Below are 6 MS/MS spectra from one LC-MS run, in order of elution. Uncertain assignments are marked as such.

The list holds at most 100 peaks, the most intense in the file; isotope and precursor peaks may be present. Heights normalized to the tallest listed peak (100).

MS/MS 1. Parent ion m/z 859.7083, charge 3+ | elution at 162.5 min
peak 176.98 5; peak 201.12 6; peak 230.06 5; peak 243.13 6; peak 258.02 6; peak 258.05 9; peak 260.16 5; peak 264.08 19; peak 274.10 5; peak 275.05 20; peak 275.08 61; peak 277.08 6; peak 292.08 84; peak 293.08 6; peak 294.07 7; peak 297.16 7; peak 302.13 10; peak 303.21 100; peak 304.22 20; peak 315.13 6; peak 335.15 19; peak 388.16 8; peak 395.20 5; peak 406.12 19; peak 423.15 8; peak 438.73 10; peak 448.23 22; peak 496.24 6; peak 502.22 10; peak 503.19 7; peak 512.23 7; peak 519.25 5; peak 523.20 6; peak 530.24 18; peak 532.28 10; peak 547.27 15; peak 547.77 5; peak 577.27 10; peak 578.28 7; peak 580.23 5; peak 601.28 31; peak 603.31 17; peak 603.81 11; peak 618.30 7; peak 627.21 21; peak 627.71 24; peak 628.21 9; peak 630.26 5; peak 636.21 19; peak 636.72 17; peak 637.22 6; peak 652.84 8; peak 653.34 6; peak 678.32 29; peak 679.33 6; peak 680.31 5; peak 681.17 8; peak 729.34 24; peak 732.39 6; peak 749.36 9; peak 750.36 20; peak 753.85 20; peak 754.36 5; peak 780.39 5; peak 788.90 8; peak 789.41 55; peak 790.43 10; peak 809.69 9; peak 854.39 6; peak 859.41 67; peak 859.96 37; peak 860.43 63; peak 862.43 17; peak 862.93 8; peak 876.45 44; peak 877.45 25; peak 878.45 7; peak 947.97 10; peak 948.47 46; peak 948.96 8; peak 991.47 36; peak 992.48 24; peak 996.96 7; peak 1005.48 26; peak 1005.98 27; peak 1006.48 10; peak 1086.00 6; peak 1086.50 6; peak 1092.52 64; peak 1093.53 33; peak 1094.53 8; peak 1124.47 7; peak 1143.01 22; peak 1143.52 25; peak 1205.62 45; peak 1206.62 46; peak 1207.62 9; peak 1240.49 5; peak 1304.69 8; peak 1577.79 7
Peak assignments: internal TV at 201.12, a2 at 264.08, internal C[Carbamidomethyl]N at 275.08, b2 at 292.08, b2 iso1 at 293.08, y2 at 303.21, y2 iso1 at 304.22, b3 at 406.12, y8^2 at 438.73, y9^2 at 496.24, y4 at 532.28, y11^2 at 603.31, y11^2 iso1 at 603.81, y12^2 at 652.84, y12^2 iso1 at 653.34, b5 at 681.17, y6 at 732.39, y15-NH3^2 at 780.39, y15^2 at 788.90, y7 at 789.41, y16^2 at 862.43, y16^2 iso1 at 862.93, y8 at 876.45, y8 iso1 at 877.45, y8 iso2 at 878.45, y18^2 at 947.97, y18^2 iso1 at 948.47, y9 at 991.47, y9 iso1 at 992.48, y19-NH3^2 at 996.96, y19^2 at 1005.48, y19^2 iso1 at 1005.98, y19^2 iso2 at 1006.48, y10 at 1092.52, y10 iso1 at 1093.53, y10 iso2 at 1094.53, y11 at 1205.62, y11 iso1 at 1206.62, y11 iso2 at 1207.62, y12 at 1304.69
Peptide call: MC[Carbamidomethyl]NC[Carbamidomethyl]DGNFGNTVLTDSGSLNDKR isolated at M+2, 99%
Modifications: carbamidomethylation on C2 and carbamidomethylation on C4
Monoisotopic mass: 2574.0897 Da
Share of listed intensity explained: 55%
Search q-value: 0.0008
Observed mass: 2576.103 Da (M+2 peak)

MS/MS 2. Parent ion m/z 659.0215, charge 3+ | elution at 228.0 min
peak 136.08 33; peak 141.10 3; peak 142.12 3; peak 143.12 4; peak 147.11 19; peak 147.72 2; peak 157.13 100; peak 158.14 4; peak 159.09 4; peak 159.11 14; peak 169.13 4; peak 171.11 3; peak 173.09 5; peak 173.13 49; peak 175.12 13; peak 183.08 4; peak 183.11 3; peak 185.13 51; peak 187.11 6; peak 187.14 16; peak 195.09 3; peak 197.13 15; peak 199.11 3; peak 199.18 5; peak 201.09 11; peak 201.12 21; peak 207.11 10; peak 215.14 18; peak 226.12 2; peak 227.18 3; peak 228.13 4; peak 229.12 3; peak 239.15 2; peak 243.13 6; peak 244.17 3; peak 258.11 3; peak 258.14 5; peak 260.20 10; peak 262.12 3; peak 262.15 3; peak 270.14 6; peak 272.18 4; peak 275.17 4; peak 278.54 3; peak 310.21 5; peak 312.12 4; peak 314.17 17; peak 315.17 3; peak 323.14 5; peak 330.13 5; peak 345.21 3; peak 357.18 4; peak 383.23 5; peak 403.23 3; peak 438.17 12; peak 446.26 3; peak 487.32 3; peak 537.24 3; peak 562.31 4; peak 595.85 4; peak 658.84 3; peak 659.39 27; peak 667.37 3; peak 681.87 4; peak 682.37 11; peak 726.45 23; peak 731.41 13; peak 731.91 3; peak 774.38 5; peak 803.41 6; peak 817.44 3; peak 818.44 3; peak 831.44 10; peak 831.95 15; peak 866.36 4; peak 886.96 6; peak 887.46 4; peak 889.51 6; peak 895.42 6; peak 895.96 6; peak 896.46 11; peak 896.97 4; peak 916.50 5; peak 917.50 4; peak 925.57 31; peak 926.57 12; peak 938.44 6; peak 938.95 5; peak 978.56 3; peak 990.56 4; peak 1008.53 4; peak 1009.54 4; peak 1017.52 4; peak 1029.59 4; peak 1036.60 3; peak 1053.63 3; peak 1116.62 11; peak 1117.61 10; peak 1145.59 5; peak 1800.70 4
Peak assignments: y1 at 147.11, a2 at 157.13, a2 iso1 at 158.14, b2 at 185.13, y3^2 at 187.14, y4^2 at 244.17, y2 at 260.20, internal PVI at 310.21, internal EAE-H2O at 312.12, b3 at 314.17, b3 iso1 at 315.17, internal GHQ at 323.14, internal EAE at 330.13, internal IEN at 357.18, internal N[Deamidated]GHQ at 438.17, y4 at 487.32, y10^2 at 595.85, y12^2 at 681.87, y13^2 at 731.41, y13^2 iso1 at 731.91, y15^2 at 831.44, y15^2 iso1 at 831.95, y16-H2O^2 at 886.96, y16-H2O^2 iso1 at 887.46, y16^2 at 895.96, y16^2 iso1 at 896.46, y8 at 925.57, y8 iso1 at 926.57, y9-NH3 at 1036.60, y9 at 1053.63
Peptide call: ALEAEVN[Deamidated]GHQPVIENILK, 95%
Modifications: deamidation on N7
Monoisotopic mass: 1974.0422 Da
Share of listed intensity explained: 44%
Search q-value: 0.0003
Observed mass: 1974.043 Da

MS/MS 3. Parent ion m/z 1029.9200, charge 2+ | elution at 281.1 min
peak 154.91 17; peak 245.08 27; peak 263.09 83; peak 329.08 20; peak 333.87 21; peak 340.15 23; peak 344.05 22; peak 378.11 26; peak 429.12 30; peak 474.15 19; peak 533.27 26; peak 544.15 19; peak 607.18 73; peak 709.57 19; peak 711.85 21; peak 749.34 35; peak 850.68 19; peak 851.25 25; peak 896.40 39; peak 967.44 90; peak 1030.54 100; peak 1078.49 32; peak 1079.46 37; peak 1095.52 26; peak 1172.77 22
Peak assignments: internal DE at 245.08, a2 at 263.09, b3 at 378.11, b4-H2O at 474.15, y5 at 533.27, b5 at 607.18, y7 at 749.34, b7 at 851.25, y8 at 896.40, y9 at 967.44, y10-NH3 at 1078.49, y10 at 1095.52
Peptide call: C[Pyro-carbamidomethyl]FSNDEDIQAFTDGNNTK, 40%
Observed mass: 2057.825 Da

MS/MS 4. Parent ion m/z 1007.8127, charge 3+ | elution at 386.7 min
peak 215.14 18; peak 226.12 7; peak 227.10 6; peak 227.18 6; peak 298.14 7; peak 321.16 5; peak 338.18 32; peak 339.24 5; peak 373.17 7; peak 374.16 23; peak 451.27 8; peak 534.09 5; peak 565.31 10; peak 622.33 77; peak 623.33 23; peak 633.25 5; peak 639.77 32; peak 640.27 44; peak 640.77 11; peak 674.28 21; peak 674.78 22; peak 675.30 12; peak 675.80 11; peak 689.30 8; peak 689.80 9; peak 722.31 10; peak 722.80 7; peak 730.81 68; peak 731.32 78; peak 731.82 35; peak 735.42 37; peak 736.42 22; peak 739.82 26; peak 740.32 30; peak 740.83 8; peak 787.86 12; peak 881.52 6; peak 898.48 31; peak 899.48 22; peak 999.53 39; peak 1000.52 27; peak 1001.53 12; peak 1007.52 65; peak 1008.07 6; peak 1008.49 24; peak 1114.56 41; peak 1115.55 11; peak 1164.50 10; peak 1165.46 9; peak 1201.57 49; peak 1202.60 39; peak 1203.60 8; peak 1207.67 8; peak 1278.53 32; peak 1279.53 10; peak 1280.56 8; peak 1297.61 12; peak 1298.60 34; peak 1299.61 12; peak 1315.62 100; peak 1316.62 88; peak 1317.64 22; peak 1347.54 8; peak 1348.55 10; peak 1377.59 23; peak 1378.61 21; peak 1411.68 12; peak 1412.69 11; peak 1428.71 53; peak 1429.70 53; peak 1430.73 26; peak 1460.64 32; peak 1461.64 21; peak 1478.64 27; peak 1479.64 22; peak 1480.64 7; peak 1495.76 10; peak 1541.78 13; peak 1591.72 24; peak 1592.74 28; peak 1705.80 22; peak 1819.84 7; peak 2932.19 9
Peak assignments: internal TI at 215.14, internal II at 227.18, y2-NH3 at 321.16, y2 at 338.18, b4 at 373.17, y3 at 451.27, y4 at 565.31, y5 at 622.33, y5 iso1 at 623.33, b11^2 at 639.77, b11^2 iso1 at 640.27, b11^2 iso2 at 640.77, b12^2 at 689.30, b12^2 iso1 at 689.80, b13-H2O^2 at 730.81, b13-NH3^2 at 731.32, b13-NH3^2 iso1 at 731.82, y6 at 735.42, y6 iso1 at 736.42, b13^2 at 739.82, b13^2 iso1 at 740.32, b13^2 iso2 at 740.83, b14-NH3^2 at 787.86, y7 at 898.48, y7 iso1 at 899.48, y8 at 999.53, y8 iso1 at 1000.52, y8 iso2 at 1001.53, y9 at 1114.56, y9 iso1 at 1115.55, y10 at 1201.57, b11 at 1278.53, b11 iso1 at 1279.53, y11-H2O at 1297.61, y11-NH3 at 1298.60, y11-NH3 iso1 at 1299.61, y11 at 1315.62, y11 iso1 at 1316.62, b12 at 1377.59, y12-NH3 at 1411.68, y12-NH3 iso1 at 1412.69, y12 at 1428.71, y12 iso1 at 1429.70, b13-H2O at 1460.64, b13-H2O iso1 at 1461.64, b13 at 1478.64, b13 iso1 at 1479.64, b13 iso2 at 1480.64, y13 at 1541.78, b14 at 1591.72, b14 iso1 at 1592.74
Peptide call: LSGDFERNDEDVTIINSDTYLGNIYR isolated at M+2, 99%
Modifications: none
Monoisotopic mass: 3018.4207 Da
Share of listed intensity explained: 76%
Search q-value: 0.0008
Observed mass: 3020.416 Da (M+2 peak)

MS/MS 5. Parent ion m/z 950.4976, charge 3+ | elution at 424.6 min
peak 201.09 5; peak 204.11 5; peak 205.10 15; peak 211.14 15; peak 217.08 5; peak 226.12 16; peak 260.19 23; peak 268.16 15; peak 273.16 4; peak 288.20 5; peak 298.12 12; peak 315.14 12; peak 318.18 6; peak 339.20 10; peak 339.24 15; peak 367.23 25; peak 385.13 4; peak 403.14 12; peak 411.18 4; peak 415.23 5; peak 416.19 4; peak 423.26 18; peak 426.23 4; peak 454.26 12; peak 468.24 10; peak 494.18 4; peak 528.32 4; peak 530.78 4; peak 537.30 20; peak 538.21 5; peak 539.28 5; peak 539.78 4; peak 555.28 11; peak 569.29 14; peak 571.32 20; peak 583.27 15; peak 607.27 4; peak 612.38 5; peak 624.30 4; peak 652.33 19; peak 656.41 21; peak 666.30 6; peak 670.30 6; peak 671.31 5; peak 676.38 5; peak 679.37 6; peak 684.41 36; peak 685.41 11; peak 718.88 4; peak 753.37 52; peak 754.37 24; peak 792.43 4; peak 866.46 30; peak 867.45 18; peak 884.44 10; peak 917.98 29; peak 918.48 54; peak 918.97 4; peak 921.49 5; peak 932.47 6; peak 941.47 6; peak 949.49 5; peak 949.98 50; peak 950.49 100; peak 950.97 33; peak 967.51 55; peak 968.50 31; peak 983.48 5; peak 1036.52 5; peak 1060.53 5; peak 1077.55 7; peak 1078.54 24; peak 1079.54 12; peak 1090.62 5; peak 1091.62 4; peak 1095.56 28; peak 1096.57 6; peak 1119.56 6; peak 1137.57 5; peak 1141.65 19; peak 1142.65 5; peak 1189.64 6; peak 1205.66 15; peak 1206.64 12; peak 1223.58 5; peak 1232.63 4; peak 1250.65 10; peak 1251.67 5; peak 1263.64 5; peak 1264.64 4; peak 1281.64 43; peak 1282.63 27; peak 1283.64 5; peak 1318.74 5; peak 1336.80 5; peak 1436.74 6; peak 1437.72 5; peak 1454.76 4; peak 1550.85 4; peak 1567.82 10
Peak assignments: b2 at 205.10, internal IP at 211.14, internal DT at 217.08, internal PQ at 226.12, y2 at 260.19, internal GIP at 268.16, internal WQ at 315.14, b3 at 318.18, internal PQL at 339.20, internal PLGV at 367.23, b4 at 415.23, internal WQT at 416.19, y3 at 423.26, internal SPQL at 426.23, internal PLGVS at 454.26, internal PQLE at 468.24, internal TDNY at 494.18, b5 at 528.32, y4 at 537.30, y9-H2O^2 at 539.28, y9-NH3^2 at 539.78, internal PQLED at 583.27, y5 at 652.33, a7 at 656.41, b7 at 684.41, y6 at 753.37, y6 iso1 at 754.37, y7 at 866.46, y15-H2O^2 at 917.98, y15-H2O^2 iso1 at 918.48, y15-H2O^2 iso2 at 918.97, y8 at 967.51, y9-H2O at 1077.55, y9-NH3 at 1078.54, y9-NH3 iso1 at 1079.54, y9 at 1095.56, y9 iso1 at 1096.57, y10-H2O at 1263.64, y10-H2O iso1 at 1264.64, y10 at 1281.64, b14-H2O at 1436.74, b14-NH3 at 1437.72, b14 at 1454.76, b15 at 1567.82
Peptide call: FGIPLGVSPQLEDTLWQTLTDNYIK isolated at M+1, 99%
Modifications: none
Monoisotopic mass: 2847.4695 Da
Share of listed intensity explained: 54%
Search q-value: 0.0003
Observed mass: 2848.471 Da (M+1 peak)

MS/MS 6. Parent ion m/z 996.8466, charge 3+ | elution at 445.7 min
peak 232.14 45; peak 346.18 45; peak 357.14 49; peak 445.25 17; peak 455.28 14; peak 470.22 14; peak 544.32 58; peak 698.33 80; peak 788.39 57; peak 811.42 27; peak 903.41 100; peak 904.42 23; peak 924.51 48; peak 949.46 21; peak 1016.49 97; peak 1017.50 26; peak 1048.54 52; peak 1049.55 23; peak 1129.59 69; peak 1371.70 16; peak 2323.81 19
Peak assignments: y2 at 232.14, y3 at 346.18, internal PGSD at 357.14, y4 at 445.25, b4 at 455.28, internal PGSDI at 470.22, y5 at 544.32, y7 at 788.39, y8 at 903.41, y8 iso1 at 904.42, b8 at 949.46, y9 at 1016.49, y9 iso1 at 1017.50, b9 at 1048.54, b9 iso1 at 1049.55, y10 at 1129.59, y12 at 1371.70
Peptide call: LLLDSMFEVPGSDIVEIIIDEDVVNGR isolated at M+1, 90%
Modifications: none
Monoisotopic mass: 2986.5209 Da
Share of listed intensity explained: 81%
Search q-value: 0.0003
Observed mass: 2987.518 Da (M+1 peak)

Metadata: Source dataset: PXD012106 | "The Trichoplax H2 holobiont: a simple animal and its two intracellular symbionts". The biological source of the sample is Trichoplax sp. H2. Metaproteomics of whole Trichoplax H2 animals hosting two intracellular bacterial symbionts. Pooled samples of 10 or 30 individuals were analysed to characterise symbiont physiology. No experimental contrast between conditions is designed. FASP digestion of pooled Trichoplax (10 or 30 animals), 0.8-3 ug peptide, nanoLC 75 cm C18 column with 460 min gradient, Q Exactive Plus. Conditions of this sample: material: whole animals. The digest was prepared with trypsin. The peptide ions were fragmented by HCD.